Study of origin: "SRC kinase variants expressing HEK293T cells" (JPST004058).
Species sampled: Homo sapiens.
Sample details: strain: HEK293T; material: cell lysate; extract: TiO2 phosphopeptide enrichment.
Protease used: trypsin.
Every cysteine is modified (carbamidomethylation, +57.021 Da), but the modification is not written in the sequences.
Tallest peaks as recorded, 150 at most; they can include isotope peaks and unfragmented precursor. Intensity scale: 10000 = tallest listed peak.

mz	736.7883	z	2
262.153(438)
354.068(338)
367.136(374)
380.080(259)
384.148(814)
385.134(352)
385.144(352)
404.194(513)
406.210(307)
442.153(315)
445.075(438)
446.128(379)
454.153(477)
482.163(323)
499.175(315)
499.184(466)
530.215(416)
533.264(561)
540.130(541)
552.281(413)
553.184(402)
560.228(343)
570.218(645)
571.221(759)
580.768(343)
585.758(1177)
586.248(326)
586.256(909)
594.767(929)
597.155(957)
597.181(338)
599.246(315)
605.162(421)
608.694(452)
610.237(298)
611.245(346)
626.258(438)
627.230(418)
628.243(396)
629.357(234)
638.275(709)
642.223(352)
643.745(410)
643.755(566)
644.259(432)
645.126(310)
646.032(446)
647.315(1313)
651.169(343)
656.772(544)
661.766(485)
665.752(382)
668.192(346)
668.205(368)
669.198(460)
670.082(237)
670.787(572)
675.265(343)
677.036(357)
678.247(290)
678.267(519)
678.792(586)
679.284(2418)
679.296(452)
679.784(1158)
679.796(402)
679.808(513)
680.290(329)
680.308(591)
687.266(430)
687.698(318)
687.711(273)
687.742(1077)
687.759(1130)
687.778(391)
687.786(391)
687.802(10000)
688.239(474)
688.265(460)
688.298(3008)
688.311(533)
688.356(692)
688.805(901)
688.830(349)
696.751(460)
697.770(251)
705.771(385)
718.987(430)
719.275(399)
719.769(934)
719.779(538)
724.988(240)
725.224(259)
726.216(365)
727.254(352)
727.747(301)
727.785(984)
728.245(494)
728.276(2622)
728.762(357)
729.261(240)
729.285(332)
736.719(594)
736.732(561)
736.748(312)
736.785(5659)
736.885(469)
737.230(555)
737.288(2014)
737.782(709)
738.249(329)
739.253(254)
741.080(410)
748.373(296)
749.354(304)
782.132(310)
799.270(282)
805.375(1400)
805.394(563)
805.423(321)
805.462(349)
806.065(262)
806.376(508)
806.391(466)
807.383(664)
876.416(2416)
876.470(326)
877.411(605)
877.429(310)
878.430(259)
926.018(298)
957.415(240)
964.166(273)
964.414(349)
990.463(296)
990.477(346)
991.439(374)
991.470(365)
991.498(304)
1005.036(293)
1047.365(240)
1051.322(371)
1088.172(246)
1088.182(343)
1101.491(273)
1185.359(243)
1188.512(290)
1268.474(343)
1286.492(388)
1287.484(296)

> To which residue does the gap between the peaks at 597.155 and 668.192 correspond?
The distance between the peaks is 71.037, which fits the residue mass of alanine (A), 71.037.

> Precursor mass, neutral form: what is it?
(m/z − 1.00728) × 2 = 1471.562 Da.

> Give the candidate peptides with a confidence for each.
GES(+79.97)ENAGTNQETR (99%)

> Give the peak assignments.
354.068 b3; 385.134 b4-H3PO4; 499.175 b5-H3PO4; 533.264 y4; 540.130 internal ES(+79.97)EN; 570.218 b6-H3PO4; 594.767 y11-H3PO4++; 597.155 b5; 627.230 b7-H3PO4; 643.755 y11++; 644.259 y11++ iso1; 647.315 y5; 651.169 b6-NH3; 668.192 b6; 687.802 precursor-H3PO4++; 688.298 precursor-H3PO4++ iso1; 688.805 precursor-H3PO4++ iso2; 725.224 b7; 727.785 precursor-H2O++; 728.276 precursor-NH3++; 736.785 precursor++; 737.288 precursor++ iso1; 805.375 y7; 876.416 y8; 990.477 y9; 1051.322 b10-NH3; 1101.491 y10-H2O; 1188.512 y11-H3PO4; 1268.474 y11-H2O; 1286.492 y11

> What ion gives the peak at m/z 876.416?
The peak at m/z 876.416 belongs to y8, i.e. the last 8 residues (AGTNQETR), charge 1+.